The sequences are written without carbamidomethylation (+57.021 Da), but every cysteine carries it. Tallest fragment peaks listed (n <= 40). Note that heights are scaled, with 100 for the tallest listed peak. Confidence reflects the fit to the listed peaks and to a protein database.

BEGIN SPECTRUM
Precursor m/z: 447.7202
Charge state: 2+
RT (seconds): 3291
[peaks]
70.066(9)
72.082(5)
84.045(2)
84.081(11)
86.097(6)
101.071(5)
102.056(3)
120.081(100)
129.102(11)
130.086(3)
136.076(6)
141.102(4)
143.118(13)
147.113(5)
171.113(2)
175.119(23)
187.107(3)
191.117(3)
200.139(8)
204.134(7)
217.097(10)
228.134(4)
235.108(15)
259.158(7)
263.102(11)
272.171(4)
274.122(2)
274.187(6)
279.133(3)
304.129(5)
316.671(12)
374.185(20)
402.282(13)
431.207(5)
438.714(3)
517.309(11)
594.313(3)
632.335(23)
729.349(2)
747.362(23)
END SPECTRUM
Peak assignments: 175.119 -> y1, 274.187 -> y2, 402.282 -> y3, 517.309 -> y4, 259.158 -> y4++, 632.335 -> y5, 316.671 -> y5++, 747.362 -> y6, 374.185 -> y6++, 263.102 -> b2, 729.349 -> y6-H2O, 235.108 -> a2, 438.714 -> precursor-H2O++, 72.082 -> V immonium, 84.081 -> K-NH3 immonium, 120.081 -> F immonium
Hits:
1) FDDDKVR: 0.99
Share of listed intensity explained: 69%; Bond coverage: 6 of 6; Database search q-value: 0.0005; Specificity: one end was not made by the enzyme; Residues the ladder does not order: none

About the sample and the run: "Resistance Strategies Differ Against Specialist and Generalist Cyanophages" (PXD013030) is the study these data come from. Conditions of this sample: organism: Synechococcus; treatment: cyanophage infection. Protease for the digest: trypsin. The peptide ions were fragmented by HCD; the mass spectrometer was Q Exactive.